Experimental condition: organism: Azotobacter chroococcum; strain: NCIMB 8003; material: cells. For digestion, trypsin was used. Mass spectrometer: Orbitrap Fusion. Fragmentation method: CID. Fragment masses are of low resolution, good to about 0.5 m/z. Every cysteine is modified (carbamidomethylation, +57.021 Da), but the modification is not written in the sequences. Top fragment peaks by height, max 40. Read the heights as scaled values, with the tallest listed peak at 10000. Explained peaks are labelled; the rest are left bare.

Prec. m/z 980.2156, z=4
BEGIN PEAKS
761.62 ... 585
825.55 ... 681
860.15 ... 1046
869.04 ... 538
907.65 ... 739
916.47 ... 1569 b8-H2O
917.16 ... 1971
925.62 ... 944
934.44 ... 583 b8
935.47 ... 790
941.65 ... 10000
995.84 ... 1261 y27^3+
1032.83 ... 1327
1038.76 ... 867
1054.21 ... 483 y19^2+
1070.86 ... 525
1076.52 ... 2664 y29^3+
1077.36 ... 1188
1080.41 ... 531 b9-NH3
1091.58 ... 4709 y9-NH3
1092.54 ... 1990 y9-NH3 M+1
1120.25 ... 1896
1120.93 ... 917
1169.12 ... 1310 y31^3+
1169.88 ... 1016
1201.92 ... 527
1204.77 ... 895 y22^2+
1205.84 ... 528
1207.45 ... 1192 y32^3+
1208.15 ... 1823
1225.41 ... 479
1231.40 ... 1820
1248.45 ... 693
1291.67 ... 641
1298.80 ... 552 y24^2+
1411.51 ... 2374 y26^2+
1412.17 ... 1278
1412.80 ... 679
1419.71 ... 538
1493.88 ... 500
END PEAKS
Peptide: NLADFMNQYPQTSTTVEGHTDSVGTDAYNQKLSER - fairly high, 90%
Modified residues: none | Calculated monoisotopic mass: 3916.7810 Da | Intensity explained: 37% | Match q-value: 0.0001 | Measured neutral mass: 3916.833 Da | Stretches of unproven order: N1-A3, F5-M6, N7-Q8, P10-Q11, T12-S13, T14-V16, E17-R35